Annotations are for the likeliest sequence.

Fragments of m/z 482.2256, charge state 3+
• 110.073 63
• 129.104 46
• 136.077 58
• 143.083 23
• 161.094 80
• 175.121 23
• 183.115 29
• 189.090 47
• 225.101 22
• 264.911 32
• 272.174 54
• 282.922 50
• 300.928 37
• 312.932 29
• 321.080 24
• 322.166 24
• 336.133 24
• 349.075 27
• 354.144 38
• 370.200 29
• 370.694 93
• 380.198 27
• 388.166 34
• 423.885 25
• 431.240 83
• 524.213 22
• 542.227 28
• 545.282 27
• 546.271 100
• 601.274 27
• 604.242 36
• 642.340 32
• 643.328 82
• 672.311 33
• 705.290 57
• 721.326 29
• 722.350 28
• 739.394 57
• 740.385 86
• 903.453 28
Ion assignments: 110.073 -> H immonium, 136.077 -> Y immonium, 161.094 -> a2, 175.121 -> y1, 189.090 -> b2, 225.101 -> internal-SH, 322.166 -> y6^2, 336.133 -> internal-ESH-18, 354.144 -> internal-ESH, 370.694 -> y7^2, 388.166 -> internal-SHY, 431.240 -> y4, 524.213 -> b5-18, 542.227 -> b5, 546.271 -> y5, 643.328 -> y6, 672.311 -> y12^2, 705.290 -> b6, 740.385 -> y7
First choice: TSESHYPPN[+0.9840]GAQR, secure
Modified residues: deamidation on N9
Mass error: +11.8 ppm
Intensity explained: 59%
Backbone bonds with an ion: 8 of 12
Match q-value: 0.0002
From protein: RNA pseudouridylate synthase (KII88_00110, A0AB35FWI0)
Observed mass: 1443.655 Da

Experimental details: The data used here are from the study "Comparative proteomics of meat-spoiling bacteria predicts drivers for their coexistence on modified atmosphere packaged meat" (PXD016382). Five meat-spoiling bacteria (Brochothrix thermosphacta and four lactic acid bacteria of the genera Carnobacterium and Leuconostoc) were grown in a meat simulation medium under constant aeration with air, 100% N2, 30% CO2/70% O2 or 30% CO2/70% N2. The study asks how oxygen and carbon dioxide reshape each species' proteome, using label-free quantitative proteomics of exponential-phase cells from triplicate cultures. Digestion of the proteins employed trypsin. Instrument and fragmentation method: Q Exactive HF-X, HCD.